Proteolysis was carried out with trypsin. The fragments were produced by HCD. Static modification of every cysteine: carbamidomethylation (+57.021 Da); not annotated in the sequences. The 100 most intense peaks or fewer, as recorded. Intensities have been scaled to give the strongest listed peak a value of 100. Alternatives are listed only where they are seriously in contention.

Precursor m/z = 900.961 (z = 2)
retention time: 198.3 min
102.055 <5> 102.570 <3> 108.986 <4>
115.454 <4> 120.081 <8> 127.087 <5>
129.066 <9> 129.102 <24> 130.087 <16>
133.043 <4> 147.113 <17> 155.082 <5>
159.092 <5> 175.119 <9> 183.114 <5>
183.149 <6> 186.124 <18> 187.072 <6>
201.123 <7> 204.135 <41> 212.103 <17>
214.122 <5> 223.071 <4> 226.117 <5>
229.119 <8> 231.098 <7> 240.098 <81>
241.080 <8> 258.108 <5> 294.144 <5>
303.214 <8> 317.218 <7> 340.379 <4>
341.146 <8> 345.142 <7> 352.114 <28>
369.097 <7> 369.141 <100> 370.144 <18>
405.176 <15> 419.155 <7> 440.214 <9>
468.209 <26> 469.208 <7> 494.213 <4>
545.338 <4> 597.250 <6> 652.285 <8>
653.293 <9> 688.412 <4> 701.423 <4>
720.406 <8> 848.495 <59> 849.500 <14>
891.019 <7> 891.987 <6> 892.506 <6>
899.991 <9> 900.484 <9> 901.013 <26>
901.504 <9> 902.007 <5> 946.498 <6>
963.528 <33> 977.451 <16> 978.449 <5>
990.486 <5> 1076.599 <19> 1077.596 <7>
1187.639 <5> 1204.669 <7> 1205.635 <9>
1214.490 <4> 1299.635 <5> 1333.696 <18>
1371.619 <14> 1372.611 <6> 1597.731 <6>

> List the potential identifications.
(pyro)-QQEVEQLDFRDLLGK (near certain)

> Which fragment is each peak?
b3 at 369.141 | b2 at 240.098 | y7 at 848.495 | y2 at 204.135 | y8 at 963.528 | b3-NH3 at 352.114 | b4 at 468.209 | y1-H2O at 129.102 | y9 at 1076.599 | b3 iso1 at 370.144 | y11 at 1333.696 | y2-H2O at 186.124 | a2 at 212.103 | y1 at 147.113 | y1-NH3 at 130.087 | b11 at 1371.619 | y7 iso1 at 849.500 | a4 at 440.214 | imm(F) at 120.081 | int(EV) at 229.119 | a3 at 341.146 | y10 at 1204.669 | b4 iso1 at 469.208 | y3 at 317.218 | int(EV-CO) at 201.123 | y9 iso1 at 1077.596 | b11 iso1 at 1372.611 | b5 at 597.250 | y8-NH3 at 946.498 | imm(E) at 102.055 | y10-NH3 at 1187.639 | int(QE) at 258.108 | y6 at 701.423 | b2-NH3 at 223.071

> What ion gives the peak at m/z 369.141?
Assignment for m/z 369.141: b3, i.e. the first 3 residues (QQE), charge 1+.

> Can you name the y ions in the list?
y1, y2, y3, y6, y7, y8, y9, y10 and y11.

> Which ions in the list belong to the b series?
b2, b3, b4, b5 and b11.

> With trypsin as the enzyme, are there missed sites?
1 missed: after R10.